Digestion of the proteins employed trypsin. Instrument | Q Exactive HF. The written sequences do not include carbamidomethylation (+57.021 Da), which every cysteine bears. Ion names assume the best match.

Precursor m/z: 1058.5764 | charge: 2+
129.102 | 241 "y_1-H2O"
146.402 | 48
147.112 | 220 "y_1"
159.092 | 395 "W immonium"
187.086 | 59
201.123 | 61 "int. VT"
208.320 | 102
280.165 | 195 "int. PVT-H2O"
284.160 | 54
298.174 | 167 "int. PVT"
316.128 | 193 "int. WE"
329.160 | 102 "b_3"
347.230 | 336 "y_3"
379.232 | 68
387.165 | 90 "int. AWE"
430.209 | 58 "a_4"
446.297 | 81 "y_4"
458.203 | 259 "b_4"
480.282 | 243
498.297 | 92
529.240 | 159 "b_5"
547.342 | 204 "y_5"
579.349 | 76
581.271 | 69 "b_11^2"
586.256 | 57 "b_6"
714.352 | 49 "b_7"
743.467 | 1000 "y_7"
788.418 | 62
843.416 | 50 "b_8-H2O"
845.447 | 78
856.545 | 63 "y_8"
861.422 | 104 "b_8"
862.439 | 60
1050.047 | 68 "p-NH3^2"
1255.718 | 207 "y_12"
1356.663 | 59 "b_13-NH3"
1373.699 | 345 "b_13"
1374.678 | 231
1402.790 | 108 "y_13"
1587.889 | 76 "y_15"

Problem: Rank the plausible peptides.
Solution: AAWEAGKFGNEVIPVTVTVK (99%)